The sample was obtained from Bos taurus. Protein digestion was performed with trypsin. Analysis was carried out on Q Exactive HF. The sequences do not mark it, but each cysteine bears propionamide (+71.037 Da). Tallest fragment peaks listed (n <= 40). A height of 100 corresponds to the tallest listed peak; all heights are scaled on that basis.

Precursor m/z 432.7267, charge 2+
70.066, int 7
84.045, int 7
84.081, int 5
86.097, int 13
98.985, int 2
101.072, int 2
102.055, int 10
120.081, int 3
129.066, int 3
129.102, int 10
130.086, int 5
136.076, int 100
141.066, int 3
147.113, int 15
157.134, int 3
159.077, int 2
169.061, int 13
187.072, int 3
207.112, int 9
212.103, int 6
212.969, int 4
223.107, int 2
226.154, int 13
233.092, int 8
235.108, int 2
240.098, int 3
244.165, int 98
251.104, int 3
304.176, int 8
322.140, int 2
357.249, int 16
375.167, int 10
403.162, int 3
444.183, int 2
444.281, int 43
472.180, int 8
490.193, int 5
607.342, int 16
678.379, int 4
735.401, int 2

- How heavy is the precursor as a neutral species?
  863.439 Da, found by subtracting 1.00728 from the m/z and multiplying the difference by 2.

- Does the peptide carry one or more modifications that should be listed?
  No modification to report.

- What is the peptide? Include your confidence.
  EGAYSLPK [99%]

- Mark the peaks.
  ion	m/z
imm(P)	70.066
imm(E-H2O)	84.045
imm(K-NH3)	84.081
imm(L/I)	86.097
internal GA-CO	101.072
a1	102.055
internal GA	129.066
y1-H2O	129.102
y1-NH3	130.086
imm(Y)	136.076
y1	147.113
a2	159.077
b2-H2O	169.061
b2	187.072
internal AY-CO	207.112
internal YS-CO	223.107
y2-H2O	226.154
internal YS-H2O	233.092
internal AY	235.108
b3-H2O	240.098
y2	244.165
internal YS	251.104
y5++	304.176
internal AYS	322.140
y3	357.249
b4-H2O	403.162
y4	444.281
b5-H2O	490.193
y5	607.342
y6	678.379
y7	735.401